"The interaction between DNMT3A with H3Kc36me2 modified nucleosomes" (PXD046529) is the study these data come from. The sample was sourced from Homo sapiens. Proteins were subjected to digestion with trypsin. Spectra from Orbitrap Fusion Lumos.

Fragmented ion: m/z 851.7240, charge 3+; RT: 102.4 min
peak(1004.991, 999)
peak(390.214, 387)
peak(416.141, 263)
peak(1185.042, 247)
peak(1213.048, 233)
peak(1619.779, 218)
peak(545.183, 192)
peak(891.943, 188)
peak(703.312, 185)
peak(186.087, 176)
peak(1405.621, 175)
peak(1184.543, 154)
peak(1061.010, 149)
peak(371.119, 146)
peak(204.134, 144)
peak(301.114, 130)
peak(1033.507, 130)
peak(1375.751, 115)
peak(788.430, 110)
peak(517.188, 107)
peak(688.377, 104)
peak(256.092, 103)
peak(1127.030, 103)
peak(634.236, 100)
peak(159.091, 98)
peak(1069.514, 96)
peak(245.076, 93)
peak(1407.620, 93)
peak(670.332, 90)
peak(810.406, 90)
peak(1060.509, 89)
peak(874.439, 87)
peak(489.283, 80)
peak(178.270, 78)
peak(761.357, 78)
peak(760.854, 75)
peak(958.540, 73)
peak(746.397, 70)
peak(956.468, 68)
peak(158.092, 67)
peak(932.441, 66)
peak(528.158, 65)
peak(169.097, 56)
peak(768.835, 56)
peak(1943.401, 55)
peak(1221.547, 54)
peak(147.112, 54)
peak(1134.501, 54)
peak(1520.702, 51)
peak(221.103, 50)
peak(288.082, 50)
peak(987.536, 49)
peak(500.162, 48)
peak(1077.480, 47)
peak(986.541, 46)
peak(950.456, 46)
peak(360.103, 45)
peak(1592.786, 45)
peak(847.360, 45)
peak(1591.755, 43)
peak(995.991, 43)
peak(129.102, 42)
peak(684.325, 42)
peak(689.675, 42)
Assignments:
147.112: y1
204.134: y2
390.214: y3
489.283: y4
788.430: y7
958.540: y9
1375.751: y13
688.377: y13++
810.406: y15++
891.943: y16++
956.468: y17++
1004.991: y18++
1069.514: y19++
1127.030: y20++
1184.543: y21++
1213.048: y22++
186.087: b2
301.114: b3
416.141: b4
545.183: b5
129.102: y1-H2O
995.991: y18-H2O++
1060.509: y19-H2O++
1061.010: y19-NH3++
158.092: a2
517.188: a5
245.076: int. DE
288.082: int. GDD
360.103: int. DDE
634.236: int. PEYED
159.091: imm(W)
1185.042: y21++ isotope
What it could be:
- [+57.0215]-AGDDEPEYEDGRGFGIGELVWGK	0.80
Measured neutral mass: 2552.150 Da